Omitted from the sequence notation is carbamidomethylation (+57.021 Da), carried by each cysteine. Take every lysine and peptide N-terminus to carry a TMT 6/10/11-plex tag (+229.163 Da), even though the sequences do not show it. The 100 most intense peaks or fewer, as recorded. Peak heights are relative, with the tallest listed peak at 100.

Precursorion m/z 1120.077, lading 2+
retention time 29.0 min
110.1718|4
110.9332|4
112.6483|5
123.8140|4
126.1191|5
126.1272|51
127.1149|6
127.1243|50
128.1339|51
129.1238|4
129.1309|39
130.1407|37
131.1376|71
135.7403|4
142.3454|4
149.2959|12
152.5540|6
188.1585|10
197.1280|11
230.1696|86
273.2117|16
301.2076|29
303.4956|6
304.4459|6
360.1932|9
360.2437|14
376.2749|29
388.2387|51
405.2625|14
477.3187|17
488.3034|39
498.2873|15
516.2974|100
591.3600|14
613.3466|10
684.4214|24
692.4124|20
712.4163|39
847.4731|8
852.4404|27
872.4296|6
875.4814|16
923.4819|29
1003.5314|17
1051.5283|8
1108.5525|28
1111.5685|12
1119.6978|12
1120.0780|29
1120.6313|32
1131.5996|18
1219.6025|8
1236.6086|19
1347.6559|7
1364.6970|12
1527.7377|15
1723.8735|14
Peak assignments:
tag reporter 126.1191
tag reporter 126.1272
tag reporter 127.1243
tag reporter 128.1339
tag reporter 129.1309
tag reporter 130.1407
tag reporter 131.1376
PV internal 197.1280
intact tag 230.1696
a1 273.2117
b1 301.2076
PVY internal 360.1932
a2 360.2437
y1 376.2749
b2 388.2387
y2 477.3187
a3 488.3034
b3-H2O 498.2873
b3 516.2974
y3 591.3600
b4 613.3466
a5 684.4214
y4 692.4124
b5 712.4163
y5 852.4404
b6 875.4814
y6 923.4819
b7 1003.5314
y7 1051.5283
y8 1108.5525
p-NH3^2 1111.5685
p^2 1120.0780
b8 1131.5996
y9-NH3 1219.6025
y9 1236.6086
y10-NH3 1347.6559
y10 1364.6970
y11 1527.7377
y13 1723.8735
Best match: ASQPVYQQGQACTNTK (very strong)
Formula: C89[13C]8H157N25[15N]2O31S | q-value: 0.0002 | From protein: [F-actin]-monooxygenase MICAL1 (Mical1, Q8VDP3) | Residues: 71-86 | Taxon: Mus musculus | Neutral mass: 2238.139 Da

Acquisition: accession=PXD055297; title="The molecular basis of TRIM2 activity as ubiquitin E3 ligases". Organisms in this study: Homo sapiens and Mus musculus. The study identifies ubiquitination substrates of the E3 ligase TRIM2 with ubiquitin-specific proximity labelling and TMT proteomics in transfected HEK293-T cells, maps TMEM106B ubiquitination sites and interactors, and profiles the full proteome of wild type versus TRIM2/TRIM3 double knockout mouse stem cell-derived neurons. For digestion, trypsin was used. Fragmentation used: HCD.